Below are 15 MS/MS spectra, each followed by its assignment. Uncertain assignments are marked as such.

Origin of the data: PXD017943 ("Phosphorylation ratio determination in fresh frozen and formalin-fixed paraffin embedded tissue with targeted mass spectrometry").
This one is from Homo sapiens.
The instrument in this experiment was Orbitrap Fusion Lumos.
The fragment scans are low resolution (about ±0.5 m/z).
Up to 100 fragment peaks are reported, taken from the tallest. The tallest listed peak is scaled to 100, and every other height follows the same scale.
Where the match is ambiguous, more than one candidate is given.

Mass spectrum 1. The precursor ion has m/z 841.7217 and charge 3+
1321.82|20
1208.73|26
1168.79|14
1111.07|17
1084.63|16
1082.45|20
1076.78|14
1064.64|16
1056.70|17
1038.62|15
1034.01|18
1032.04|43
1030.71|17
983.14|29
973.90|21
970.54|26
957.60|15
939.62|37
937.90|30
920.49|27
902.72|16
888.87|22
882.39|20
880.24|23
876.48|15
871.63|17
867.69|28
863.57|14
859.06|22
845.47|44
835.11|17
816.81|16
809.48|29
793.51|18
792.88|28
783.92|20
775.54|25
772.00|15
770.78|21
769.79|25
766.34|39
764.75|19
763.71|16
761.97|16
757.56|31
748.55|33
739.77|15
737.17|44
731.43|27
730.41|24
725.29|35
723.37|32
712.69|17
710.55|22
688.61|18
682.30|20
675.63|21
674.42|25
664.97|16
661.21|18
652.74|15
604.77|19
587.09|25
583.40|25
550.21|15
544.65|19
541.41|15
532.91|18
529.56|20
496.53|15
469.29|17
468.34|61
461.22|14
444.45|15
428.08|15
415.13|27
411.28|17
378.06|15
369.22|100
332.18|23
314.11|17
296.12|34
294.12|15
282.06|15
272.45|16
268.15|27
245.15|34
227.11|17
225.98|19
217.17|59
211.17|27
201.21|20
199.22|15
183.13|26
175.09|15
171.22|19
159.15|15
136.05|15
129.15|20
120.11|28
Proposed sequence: ESPFSTSASPLLS(+79.97)GSQHFDVPPR
Confidence in the match: 60%
Runners-up: ESPFSTSASPLLSGS(+79.97)QHFDVPPR - 35%
Marked peaks for the first candidate: 369.22 (y3), 468.34 (y4), 217.17 (b2), 845.47 (y16-H3PO4++), 1032.04 (y19++), 939.62 (y18-H3PO4++), 296.12 (b3-H2O), 937.90 (y17++), 809.48 (prec-H3PO4+++), 867.69 (y7), 120.11 (F immonium), 583.40 (y5), 730.41 (y6), 859.06 (y15++), 710.55 (y12++), 1082.45 (y9), 314.11 (b3), 469.29 (y4 13C), 175.09 (y1), 876.48 (b9-H2O), 199.22 (b2-H2O), 461.22 (b4)

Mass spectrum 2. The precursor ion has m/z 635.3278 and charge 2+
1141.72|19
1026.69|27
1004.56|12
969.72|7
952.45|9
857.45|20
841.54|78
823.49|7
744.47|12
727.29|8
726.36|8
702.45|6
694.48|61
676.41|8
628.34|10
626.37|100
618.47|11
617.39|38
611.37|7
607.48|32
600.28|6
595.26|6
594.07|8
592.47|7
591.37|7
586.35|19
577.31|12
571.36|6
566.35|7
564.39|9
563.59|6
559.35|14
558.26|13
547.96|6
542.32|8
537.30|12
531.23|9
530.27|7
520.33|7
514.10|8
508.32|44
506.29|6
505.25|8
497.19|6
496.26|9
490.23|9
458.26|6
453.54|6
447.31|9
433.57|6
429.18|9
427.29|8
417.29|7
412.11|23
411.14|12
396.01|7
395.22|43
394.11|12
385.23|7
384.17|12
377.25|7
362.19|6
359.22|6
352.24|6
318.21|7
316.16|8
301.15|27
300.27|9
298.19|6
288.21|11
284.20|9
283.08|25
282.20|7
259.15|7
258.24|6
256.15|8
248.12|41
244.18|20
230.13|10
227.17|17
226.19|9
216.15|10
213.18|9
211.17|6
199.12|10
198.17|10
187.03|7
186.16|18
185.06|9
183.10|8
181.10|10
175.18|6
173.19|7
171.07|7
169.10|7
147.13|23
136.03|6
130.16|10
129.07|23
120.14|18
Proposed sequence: KDS(+79.97)VIVSVNTK
Confidence in the match: 75%
Runners-up: KDSVIVS(+79.97)VNTK - 25%
Marked peaks for the first candidate: 626.37 (prec-H2O++), 248.12 (y2), 1026.69 (y9), 147.13 (y1), 129.07 (y1-H2O), 412.11 (b4-H3PO4), 244.18 (b2), 1141.72 (y10), 586.35 (prec-H3PO4++), 227.17 (b2-NH3), 394.11 (b3-NH3), 1004.56 (b9-H2O), 411.14 (b3), 230.13 (y2-H2O), 216.15 (a2), 226.19 (b2-H2O), 514.10 (y9++), 530.27 (y5-H2O), 571.36 (y10++), 362.19 (y3)

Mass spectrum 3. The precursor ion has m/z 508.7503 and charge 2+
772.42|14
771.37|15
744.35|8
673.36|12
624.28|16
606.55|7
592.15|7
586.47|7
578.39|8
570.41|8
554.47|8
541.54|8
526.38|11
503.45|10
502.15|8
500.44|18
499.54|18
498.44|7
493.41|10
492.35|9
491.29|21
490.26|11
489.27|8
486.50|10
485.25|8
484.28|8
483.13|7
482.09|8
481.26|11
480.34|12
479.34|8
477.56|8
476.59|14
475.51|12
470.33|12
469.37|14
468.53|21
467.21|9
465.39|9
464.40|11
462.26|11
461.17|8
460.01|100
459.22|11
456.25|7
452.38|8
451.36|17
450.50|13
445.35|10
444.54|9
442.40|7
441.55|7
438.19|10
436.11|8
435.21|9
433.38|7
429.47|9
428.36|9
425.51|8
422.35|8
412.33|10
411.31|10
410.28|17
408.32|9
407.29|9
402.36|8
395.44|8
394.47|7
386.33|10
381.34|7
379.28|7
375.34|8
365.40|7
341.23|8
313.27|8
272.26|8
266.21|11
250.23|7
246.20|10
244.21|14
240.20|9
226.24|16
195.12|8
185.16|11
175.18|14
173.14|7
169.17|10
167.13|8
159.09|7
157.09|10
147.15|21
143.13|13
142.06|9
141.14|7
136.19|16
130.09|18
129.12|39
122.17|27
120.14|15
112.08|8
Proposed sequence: RSS(+79.97)VNFVK
Confidence in the match: 70%
Runners-up: RS(+79.97)SVNFVK - 30%
Marked peaks for the first candidate: 460.01 (prec-H3PO4++), 129.12 (a1), 147.15 (y1), 226.24 (b2-H2O), 624.28 (b5), 120.14 (F immonium), 771.37 (b6), 244.21 (b2), 673.36 (b6-H3PO4), 526.38 (b5-H3PO4), 246.20 (y2), 412.33 (b4-H3PO4), 313.27 (b3-H3PO4), 375.34 (y3-H2O)

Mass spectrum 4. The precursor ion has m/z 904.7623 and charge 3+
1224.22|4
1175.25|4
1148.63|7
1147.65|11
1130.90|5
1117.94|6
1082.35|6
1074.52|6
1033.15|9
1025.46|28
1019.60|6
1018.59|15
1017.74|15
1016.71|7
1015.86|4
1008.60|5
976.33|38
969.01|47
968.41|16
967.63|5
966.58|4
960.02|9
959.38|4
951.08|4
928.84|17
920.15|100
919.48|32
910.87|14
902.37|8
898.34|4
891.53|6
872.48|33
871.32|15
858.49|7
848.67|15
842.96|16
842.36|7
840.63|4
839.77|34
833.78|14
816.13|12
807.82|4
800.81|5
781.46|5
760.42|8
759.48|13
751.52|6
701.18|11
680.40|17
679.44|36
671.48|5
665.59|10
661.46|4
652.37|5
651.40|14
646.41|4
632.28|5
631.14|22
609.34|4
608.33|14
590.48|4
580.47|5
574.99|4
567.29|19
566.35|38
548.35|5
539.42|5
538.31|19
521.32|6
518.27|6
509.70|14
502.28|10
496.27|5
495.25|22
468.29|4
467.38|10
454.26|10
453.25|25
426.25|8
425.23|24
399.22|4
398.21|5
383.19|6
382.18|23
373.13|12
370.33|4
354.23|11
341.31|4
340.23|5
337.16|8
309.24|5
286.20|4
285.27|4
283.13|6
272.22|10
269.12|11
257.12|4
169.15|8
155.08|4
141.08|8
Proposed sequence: APGGGLILPGS(+79.97)LTAS(+79.97)LEC(+57.02)VKEETPR
Confidence in the match: 85%
Runners-up: APGGGLILPGS(+79.97)LT(+79.97)ASLEC(+57.02)VKEETPR - 10%
Marked peaks for the first candidate: 920.15 (y16-H3PO4++), 969.01 (y16++), 566.35 (b7), 679.44 (b8), 872.48 (prec-H3PO4+++), 453.25 (b6), 425.23 (a6), 538.31 (a7), 567.29 (b7 13C), 680.40 (b8 13C), 1017.74 (y17++), 509.70 (y8++), 651.40 (a8), 759.48 (y6), 373.13 (y3), 1147.65 (y9), 665.59 (y11-H3PO4++), 454.26 (b6 13C), 272.22 (y2), 502.28 (y4), 960.02 (y16-H2O++), 141.08 (a2), 169.15 (b2), 760.42 (y6 13C), 858.49 (y7), 1148.63 (y9 13C), 891.53 (y15-H3PO4++), 751.52 (y13-H3PO4++), 283.13 (b4), 340.23 (b5), 661.46 (b8-H2O)

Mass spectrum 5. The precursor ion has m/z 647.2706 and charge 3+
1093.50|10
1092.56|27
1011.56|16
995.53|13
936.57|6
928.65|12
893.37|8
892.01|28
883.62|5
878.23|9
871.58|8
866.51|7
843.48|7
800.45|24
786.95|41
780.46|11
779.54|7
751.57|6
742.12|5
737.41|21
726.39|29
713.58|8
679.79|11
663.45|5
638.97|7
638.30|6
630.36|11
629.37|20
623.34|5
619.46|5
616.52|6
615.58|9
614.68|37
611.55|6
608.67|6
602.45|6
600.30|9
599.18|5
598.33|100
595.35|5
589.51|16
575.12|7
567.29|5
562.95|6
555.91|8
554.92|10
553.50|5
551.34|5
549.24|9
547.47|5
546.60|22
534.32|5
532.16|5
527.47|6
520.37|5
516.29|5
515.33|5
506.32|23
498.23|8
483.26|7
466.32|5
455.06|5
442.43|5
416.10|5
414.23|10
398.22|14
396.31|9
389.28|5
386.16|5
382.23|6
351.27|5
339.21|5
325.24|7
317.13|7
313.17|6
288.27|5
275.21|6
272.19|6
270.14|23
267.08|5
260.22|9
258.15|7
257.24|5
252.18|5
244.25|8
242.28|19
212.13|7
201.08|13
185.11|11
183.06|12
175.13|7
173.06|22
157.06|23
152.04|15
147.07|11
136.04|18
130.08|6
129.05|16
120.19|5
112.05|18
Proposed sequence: SS(+79.97)LVDEHPEDAEFEQK
Confidence in the match: 55%
Runners-up: S(+79.97)SLVDEHPEDAEFEQK - 40%
Marked peaks for the first candidate: 786.95 (y13++), 614.68 (prec-H3PO4+++), 1092.56 (y9), 270.14 (b3-H3PO4), 157.06 (b2-H3PO4), 546.60 (b10-H3PO4++ or y9++), 737.41 (y12++), 129.05 (y1-H2O), 995.53 (y8), 679.79 (y11++), 147.07 (y1), 1093.50 (y9 13C), 498.23 (y8++), 843.48 (y14++), 258.15 (y2-NH3), 866.51 (y7), 275.21 (y2), 551.34 (y4), 595.35 (b10++), 120.19 (F immonium), 386.16 (y3-H2O)

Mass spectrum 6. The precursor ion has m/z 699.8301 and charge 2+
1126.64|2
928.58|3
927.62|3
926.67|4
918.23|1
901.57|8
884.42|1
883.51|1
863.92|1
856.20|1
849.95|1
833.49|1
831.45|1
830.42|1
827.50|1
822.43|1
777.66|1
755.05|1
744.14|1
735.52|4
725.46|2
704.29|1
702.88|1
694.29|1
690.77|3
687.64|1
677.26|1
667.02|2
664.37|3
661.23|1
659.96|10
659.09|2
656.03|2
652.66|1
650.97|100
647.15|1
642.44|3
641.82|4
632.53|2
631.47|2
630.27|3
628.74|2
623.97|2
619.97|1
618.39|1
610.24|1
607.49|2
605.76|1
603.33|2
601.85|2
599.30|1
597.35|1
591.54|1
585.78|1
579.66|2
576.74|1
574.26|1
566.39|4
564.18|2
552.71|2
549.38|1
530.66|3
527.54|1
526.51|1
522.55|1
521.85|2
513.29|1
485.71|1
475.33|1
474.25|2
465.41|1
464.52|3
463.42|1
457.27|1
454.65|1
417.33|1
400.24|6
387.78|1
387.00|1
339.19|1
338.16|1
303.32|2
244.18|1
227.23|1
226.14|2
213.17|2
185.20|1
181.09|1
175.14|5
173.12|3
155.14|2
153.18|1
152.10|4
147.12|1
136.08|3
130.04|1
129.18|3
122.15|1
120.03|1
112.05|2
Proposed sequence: no peptide assigned

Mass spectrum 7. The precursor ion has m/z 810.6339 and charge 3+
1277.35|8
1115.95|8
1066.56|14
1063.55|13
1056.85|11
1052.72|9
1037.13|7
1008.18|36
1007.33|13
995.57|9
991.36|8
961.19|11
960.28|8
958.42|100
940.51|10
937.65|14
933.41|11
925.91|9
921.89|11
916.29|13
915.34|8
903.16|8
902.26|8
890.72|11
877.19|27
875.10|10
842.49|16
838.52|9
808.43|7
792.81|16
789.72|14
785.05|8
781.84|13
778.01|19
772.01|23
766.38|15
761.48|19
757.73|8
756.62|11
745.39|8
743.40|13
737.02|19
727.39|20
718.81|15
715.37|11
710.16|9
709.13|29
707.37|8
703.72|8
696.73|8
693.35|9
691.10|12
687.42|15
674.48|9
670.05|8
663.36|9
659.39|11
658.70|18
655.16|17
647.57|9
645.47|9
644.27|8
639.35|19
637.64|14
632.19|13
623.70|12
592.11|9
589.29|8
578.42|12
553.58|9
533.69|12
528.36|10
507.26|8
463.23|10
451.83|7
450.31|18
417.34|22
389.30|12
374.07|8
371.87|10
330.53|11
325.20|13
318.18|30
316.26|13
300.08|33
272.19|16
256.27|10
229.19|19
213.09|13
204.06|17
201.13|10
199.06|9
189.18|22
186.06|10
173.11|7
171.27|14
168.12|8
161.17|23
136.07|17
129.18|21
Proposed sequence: TSEVYS(+79.97)DDEEEEEDDKSSEK
Confidence in the match: 98%
Marked peaks: 958.42 (y16-H3PO4++), 300.08 (b3-H2O), 318.18 (b3), 161.17 (a2), 189.18 (b2), 417.34 (b4), 129.18 (y1-H2O), 727.39 (y12++), 450.31 (y4), 136.07 (Y immonium), 842.49 (y14++), 1066.56 (y9), 937.65 (y8), 1007.33 (y16++), 578.42 (y5), 693.35 (y6), 925.91 (y15++), 785.05 (y13++), 1115.95 (y19-H3PO4++), 808.43 (y7)

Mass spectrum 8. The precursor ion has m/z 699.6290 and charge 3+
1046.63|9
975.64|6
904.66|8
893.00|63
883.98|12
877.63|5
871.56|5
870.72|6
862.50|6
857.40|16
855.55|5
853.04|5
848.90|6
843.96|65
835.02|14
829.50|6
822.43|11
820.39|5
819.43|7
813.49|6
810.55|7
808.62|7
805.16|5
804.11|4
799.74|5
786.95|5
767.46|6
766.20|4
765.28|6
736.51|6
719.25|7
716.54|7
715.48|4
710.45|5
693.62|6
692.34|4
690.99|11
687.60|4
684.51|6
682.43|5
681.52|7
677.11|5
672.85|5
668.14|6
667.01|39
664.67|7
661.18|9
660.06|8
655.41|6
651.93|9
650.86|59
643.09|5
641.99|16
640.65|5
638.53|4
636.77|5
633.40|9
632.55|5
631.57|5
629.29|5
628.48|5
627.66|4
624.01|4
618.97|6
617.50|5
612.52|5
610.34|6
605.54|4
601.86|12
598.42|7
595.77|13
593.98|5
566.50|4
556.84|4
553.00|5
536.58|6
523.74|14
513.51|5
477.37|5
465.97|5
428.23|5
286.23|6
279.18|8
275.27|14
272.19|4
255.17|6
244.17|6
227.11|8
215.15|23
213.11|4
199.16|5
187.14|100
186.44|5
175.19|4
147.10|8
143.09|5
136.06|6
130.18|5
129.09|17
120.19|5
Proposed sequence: TIAS(+79.97)DS(+79.97)EEEAGKELSDKK
Confidence in the match: 98%
Marked peaks: 187.14 (a2), 893.00 (y16-H3PO4++), 650.86 (b17+++), 667.01 (prec-H3PO4+++), 215.15 (b2), 129.09 (y1-H2O), 857.40 (y15-H3PO4++), 275.27 (y2), 227.11 (b4++), 904.66 (y8), 147.10 (y1), 286.23 (b3), 975.64 (y9), 477.37 (y4)

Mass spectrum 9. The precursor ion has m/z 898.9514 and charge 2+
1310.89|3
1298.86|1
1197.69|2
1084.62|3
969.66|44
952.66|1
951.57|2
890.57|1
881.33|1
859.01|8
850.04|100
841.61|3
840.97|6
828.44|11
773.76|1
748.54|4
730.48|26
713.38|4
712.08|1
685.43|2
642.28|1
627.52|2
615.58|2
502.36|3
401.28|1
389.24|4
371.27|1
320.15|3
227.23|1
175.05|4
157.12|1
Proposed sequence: no peptide assigned

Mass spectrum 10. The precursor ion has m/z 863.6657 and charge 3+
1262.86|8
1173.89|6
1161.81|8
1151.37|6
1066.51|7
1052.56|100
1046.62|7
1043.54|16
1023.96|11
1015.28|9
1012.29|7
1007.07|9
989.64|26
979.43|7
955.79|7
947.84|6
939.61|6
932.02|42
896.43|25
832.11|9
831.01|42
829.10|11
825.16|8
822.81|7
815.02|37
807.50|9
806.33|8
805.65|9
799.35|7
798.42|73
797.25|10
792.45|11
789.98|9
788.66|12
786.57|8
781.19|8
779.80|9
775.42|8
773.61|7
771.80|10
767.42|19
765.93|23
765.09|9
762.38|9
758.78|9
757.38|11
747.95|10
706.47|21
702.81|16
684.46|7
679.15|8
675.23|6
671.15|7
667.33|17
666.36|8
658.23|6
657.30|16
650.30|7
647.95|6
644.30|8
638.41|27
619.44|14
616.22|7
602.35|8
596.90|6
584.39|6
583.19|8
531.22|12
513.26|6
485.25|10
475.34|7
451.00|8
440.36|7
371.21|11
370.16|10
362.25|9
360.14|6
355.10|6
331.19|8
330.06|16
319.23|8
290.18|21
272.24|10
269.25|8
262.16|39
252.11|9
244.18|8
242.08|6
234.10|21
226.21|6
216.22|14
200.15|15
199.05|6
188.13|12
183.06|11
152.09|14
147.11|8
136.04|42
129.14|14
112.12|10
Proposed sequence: GS(+79.97)YGS(+79.97)DAEEEEYRQQLSEHSK
Confidence in the match: 95%
Marked peaks: 1052.56 (y18-H3PO4++), 798.42 (b7), 932.02 (y15++), 831.01 (prec-H3PO4+++), 136.04 (Y immonium), 815.02 (b20+++), 638.41 (y10++), 989.64 (y16++), 896.43 (y14++ or b15-H3PO4++), 234.10 (y2), 290.18 (b3-H3PO4), 767.42 (y12++), 702.81 (y11++), 129.14 (y1-H2O), 216.22 (y2-H2O), 371.21 (y3), 829.10 (b8-H3PO4), 1023.96 (y17-H3PO4++), 370.16 (b3-H2O), 147.11 (y1), 799.35 (b7 13C), 360.14 (a3)

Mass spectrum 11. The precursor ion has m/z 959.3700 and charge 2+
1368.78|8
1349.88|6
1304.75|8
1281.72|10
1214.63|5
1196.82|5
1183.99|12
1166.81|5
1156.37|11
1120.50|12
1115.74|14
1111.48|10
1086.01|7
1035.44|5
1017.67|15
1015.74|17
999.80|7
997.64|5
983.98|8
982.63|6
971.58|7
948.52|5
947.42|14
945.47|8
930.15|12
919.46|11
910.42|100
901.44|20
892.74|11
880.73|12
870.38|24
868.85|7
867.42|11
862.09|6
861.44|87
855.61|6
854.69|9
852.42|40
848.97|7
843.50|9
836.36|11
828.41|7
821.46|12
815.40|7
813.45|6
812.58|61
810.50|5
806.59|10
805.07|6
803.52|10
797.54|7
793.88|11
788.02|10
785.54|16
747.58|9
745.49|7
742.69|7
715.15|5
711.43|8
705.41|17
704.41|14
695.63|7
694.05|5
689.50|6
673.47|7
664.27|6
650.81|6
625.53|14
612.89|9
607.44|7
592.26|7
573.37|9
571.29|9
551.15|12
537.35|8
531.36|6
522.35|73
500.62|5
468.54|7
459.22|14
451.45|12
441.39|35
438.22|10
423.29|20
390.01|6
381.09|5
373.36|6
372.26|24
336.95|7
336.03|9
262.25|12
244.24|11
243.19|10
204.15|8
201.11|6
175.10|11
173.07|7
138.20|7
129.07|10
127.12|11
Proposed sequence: SRKS(+79.97)PS(+79.97)PAGGGSS(+79.97)PYSR
Confidence in the match: 90%
Runners-up: SRKS(+79.97)PS(+79.97)PAGGGS(+79.97)SPYSR - 5%
Marked peaks for the first candidate: 910.42 (prec-H3PO4++), 522.35 (y4), 441.39 (b4-H3PO4), 372.26 (b3), 705.41 (b6-H3PO4), 1017.67 (y11-H3PO4), 947.42 (y9), 262.25 (y2), 175.10 (y1), 244.24 (b2), 1281.72 (y13-H3PO4), 747.58 (b14++), 815.40 (y7-H2O), 971.58 (b8), 373.36 (b3 13C), 948.52 (y9 13C)

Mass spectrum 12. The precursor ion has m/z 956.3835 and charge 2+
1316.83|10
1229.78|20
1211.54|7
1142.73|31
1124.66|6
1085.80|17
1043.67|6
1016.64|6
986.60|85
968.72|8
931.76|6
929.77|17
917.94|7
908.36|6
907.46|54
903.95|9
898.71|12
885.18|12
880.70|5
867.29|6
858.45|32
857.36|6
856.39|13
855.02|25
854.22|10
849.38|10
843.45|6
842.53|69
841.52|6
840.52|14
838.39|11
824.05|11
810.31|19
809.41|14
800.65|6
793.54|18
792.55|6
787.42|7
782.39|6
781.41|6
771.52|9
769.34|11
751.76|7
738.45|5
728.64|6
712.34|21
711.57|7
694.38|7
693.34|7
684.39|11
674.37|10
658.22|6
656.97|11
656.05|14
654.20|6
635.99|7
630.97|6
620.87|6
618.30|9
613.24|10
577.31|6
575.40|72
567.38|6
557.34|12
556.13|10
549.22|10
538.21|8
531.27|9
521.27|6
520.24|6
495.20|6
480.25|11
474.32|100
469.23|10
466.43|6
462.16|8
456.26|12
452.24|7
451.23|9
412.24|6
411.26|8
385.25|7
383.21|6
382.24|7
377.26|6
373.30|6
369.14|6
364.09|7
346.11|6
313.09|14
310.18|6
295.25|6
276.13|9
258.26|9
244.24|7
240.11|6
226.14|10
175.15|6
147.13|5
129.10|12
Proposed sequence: SSS(+79.97)S(+79.97)SSSGVGSPAVTPTEK
Confidence in the match: 30%
Runners-up: SSS(+79.97)SS(+79.97)SSGVGSPAVTPTEK - 20%; SSSS(+79.97)S(+79.97)SSGVGSPAVTPTEK - 10%; SS(+79.97)SS(+79.97)SSSGVGSPAVTPTEK - 10%; another sequence or form - 30%
Marked peaks for the first candidate: 474.32 (y4), 986.60 (y10), 575.40 (y5), 842.53 (y8), 907.46 (prec-H3PO4++), 1142.73 (y12), 1229.78 (y13), 1085.80 (y11), 809.41 (b8-H2O), 456.26 (y4-H2O or y9-H2O++), 557.34 (y5-H2O), 674.37 (y6), 1316.83 (y14), 276.13 (y2), 258.26 (y2-H2O), 411.26 (b4-H3PO4), 244.24 (b3-H3PO4), 175.15 (b2), 377.26 (y3), 843.45 (y8 13C), 1124.66 (y12-H2O)

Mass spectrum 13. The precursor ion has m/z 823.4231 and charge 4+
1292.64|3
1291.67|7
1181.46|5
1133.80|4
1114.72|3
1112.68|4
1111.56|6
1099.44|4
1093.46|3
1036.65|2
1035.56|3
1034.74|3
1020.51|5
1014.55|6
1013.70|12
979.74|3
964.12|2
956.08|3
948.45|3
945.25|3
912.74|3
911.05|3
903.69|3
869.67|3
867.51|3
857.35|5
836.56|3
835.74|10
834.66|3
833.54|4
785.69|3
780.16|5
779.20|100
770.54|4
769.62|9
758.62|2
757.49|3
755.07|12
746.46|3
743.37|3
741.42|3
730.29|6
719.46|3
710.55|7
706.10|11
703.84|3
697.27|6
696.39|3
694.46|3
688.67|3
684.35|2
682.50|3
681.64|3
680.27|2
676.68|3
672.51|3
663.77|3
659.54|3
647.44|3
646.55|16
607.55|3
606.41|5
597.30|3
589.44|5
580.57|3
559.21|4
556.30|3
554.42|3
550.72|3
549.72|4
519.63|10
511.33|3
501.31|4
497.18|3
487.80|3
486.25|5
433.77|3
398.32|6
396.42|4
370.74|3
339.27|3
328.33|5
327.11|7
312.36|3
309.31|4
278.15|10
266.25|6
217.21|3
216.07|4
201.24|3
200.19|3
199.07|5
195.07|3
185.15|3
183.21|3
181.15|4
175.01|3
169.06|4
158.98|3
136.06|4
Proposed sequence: TPPPPS(+79.97)PLPFPTQAILPPAPSSYFSHPTIR
Confidence in the match: 85%
Runners-up: T(+79.97)PPPPSPLPFPTQAILPPAPSSYFSHPTIR - 15%
Marked peaks for the first candidate: 779.20 (y14++), 646.55 (y11++), 755.07 (b14++), 706.10 (b14-H3PO4++), 835.74 (y15++), 278.15 (b3-H2O), 1111.56 (b10), 1020.51 (y8), 199.07 (b2), 486.25 (y4), 1112.68 (b10 13C), 559.21 (b6-H3PO4), 136.06 (Y immonium), 1093.46 (b10-H2O), 175.01 (y1)

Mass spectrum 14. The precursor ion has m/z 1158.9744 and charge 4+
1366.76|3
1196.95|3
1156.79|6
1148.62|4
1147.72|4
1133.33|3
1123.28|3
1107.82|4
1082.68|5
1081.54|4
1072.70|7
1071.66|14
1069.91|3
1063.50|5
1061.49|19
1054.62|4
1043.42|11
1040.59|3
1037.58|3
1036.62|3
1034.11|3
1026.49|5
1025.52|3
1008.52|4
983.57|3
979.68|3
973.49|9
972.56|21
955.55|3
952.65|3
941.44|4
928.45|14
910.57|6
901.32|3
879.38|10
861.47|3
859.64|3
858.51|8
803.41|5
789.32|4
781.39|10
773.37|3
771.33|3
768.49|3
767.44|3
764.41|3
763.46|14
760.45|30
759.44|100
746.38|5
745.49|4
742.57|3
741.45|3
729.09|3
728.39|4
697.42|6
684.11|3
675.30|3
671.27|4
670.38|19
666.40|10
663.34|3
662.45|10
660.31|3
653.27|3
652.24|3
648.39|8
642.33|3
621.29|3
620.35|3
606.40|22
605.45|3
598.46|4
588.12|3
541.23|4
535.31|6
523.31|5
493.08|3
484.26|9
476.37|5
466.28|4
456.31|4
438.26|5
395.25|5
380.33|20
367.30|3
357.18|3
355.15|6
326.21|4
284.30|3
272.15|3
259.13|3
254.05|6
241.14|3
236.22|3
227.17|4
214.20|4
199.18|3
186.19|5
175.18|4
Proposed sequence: GEKDETEYEYSGS(+79.97)EEEEEEVPEQEGEPS(+79.97)SIVNVPGESTLR
Confidence in the match: 25%
Runners-up: GEKDETEYEYSGS(+79.97)EEEEEEVPEQEGEPSS(+79.97)IVNVPGESTLR - 20%; GEKDETEYEYS(+79.97)GSEEEEEEVPEQEGEPS(+79.97)SIVNVPGESTLR - 20%; GEKDETEYEYS(+79.97)GSEEEEEEVPEQEGEPSS(+79.97)IVNVPGESTLR - 15%; another sequence or form - 20%
Marked peaks for the first candidate: 759.44 (y7), 760.45 (y7 13C), 972.56 (y9), 380.33 (y7++), 1071.66 (y10), 666.40 (b11++), 662.45 (y6), 973.49 (y9 13C), 1072.70 (y10 13C), 476.37 (y4), 1063.50 (b9-H2O), 175.18 (y1), 1081.54 (b9), 789.32 (b7), 605.45 (y5), 955.55 (y9-NH3), 660.31 (b6), 663.34 (y6 13C), 741.45 (y7-H2O), 771.33 (b7-H2O), 642.33 (b6-H2O)

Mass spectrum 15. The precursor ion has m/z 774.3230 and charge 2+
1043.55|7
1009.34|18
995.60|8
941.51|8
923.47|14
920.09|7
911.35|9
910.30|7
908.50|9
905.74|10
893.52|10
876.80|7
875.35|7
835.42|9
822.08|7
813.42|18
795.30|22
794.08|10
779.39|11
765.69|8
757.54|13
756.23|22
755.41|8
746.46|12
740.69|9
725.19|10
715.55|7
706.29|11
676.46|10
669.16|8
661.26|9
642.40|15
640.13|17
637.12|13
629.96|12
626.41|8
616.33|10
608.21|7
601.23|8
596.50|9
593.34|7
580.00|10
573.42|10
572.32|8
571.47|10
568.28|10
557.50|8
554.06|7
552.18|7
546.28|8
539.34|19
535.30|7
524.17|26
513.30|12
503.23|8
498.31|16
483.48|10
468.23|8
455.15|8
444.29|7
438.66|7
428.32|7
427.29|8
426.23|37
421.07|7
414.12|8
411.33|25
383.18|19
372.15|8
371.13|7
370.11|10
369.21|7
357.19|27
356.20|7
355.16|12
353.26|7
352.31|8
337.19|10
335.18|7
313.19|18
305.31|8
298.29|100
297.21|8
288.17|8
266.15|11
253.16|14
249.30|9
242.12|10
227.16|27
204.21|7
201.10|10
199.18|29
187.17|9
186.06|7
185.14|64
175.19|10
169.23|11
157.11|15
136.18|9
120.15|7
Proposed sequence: ALLLQGPSQSS(+79.97)S(+79.97)EA
Confidence in the match: 80%
Runners-up: ALLLQGPSQS(+79.97)SS(+79.97)EA - 10%; ALLLQGPSQS(+79.97)S(+79.97)SEA - 5%
Marked peaks for the first candidate: 298.29 (b3), 185.14 (b2), 411.33 (b4), 539.34 (b5), 1009.34 (y9), 640.13 (y5), 157.11 (a2), 676.46 (b7-NH3), 201.10 (y2-H2O), 596.50 (b6), 911.35 (y9-H3PO4), 908.50 (b9), 288.17 (y3-H3PO4), 455.15 (y4-H3PO4), 995.60 (b10)